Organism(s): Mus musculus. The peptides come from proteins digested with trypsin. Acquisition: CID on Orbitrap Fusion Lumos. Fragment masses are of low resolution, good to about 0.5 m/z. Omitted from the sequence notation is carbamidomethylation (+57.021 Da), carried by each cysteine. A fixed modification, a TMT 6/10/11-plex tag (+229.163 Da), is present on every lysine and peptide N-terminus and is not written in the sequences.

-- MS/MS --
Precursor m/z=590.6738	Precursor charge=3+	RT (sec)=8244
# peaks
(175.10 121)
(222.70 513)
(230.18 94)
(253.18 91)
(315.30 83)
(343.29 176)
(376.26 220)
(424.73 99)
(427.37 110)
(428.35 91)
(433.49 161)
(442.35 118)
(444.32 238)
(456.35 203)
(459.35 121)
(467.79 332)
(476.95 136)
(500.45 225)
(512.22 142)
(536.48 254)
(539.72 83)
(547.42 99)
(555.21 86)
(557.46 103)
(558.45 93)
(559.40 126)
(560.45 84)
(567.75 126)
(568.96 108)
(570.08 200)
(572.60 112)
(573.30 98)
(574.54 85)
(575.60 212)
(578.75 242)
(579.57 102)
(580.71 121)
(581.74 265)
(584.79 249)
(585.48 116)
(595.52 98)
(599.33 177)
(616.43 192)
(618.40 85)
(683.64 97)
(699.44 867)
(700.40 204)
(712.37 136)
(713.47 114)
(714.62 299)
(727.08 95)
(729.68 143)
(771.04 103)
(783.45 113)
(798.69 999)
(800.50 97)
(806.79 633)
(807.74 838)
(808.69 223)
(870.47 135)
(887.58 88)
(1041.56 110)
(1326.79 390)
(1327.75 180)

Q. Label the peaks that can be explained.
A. 175.10 = y1 +R | 444.32 = y3 +IR | 222.70 = y3^2 | 559.40 = y4 +D | 616.43 = y5 +G | 800.50 = y7 +AL | 887.58 = y8 +S | 536.48 = y10^2 +PS | 714.62 = y13^2 +LEN | 343.29 = b1 +L | 456.35 = b2 +L | 585.48 = b3 +E | 699.44 = b4 +N | 1041.56 = b8 | 1326.79 = b11 +LGD | 798.69 = b13^2 +IR | 599.33 = y5-NH3 | 783.45 = y7-NH3 | 870.47 = y8-NH3 | 315.30 = a1 | 557.46 = a3 | 476.95 = b7-H2O^2 or y13^3 | 700.40 = b4 iso1 | 1327.75 = b11 iso1

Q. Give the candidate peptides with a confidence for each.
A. LLENPSSALGDIRR, 0.99

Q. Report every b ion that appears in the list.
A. b1, b2, b3, b4, b8, b11 and b13.

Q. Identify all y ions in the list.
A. y1, y3, y4, y5, y7, y8, y10 and y13.

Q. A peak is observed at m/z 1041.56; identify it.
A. Ion b8 is the peak at m/z 1041.56: the first 8 residues (LLENPSSA), charge 1+.